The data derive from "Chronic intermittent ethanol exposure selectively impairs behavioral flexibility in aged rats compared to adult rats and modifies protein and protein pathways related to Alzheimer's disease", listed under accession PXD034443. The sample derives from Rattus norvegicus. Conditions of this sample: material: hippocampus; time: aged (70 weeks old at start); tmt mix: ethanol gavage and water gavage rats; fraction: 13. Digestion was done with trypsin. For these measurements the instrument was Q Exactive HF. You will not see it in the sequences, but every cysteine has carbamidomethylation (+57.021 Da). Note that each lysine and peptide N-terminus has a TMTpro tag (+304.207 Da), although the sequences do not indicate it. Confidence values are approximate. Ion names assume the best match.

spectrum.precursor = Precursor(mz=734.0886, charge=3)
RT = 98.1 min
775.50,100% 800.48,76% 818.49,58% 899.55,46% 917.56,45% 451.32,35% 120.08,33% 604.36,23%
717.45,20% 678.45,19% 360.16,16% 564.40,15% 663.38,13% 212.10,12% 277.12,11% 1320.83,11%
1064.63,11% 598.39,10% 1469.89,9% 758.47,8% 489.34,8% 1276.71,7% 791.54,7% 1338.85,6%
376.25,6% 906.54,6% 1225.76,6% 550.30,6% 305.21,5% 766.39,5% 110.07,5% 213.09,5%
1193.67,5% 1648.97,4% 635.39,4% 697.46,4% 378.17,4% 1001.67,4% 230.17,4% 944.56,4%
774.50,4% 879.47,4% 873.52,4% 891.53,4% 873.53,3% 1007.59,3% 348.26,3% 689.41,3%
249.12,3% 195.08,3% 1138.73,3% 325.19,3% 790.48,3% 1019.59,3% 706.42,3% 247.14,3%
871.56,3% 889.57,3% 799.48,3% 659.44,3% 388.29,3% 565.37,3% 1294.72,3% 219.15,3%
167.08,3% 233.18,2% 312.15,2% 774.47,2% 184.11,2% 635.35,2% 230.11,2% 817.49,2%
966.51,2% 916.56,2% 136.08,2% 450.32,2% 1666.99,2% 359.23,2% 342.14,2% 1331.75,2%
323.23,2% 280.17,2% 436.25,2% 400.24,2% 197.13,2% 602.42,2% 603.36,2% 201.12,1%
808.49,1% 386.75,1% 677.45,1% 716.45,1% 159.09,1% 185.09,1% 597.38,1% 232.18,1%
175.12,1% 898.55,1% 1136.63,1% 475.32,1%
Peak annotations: 451.32 is y1 | 564.40 is y2 | 678.45 is y3 | 775.50 is y4 | 906.54 is y5 | 1007.59 is y6 | 1136.63 is y7 | 376.25 is b1 | 489.34 is b2 | 604.36 is b3 | 717.45 is b4 | 818.49 is b5 | 917.56 is b6 | 1064.63 is b7 | 1193.67 is b8 | 1294.72 is b9 | 758.47 is y4-NH3 | 800.48 is b5-H2O | 899.55 is b6-H2O | 1276.71 is b9-H2O | 348.26 is a1 | 889.57 is a6 | 184.11 is PN-CO internal | 201.12 is TV internal | 212.10 is PN internal | 219.15 is VF-CO internal | 247.14 is VF internal | 249.12 is FE-CO internal | 277.12 is FE internal | 325.19 is PNL internal | 360.16 is FET-H2O internal | 378.17 is FET internal | 120.08 is imm F | 305.21 is whole tag
Peptide: AIDLTVFETMPNLK - 99%
Molecular formula: C88[13C]14H168N18[15N]4O28S
Precursor mass error: -1.4 ppm
Explained intensity: 74%
Bonds covered: 13 of 13
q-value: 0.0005
Protein match: Leucine-rich repeat transmembrane neuronal protein 2 (Lrrtm2, D4A7P2)
Protein positions: 267-280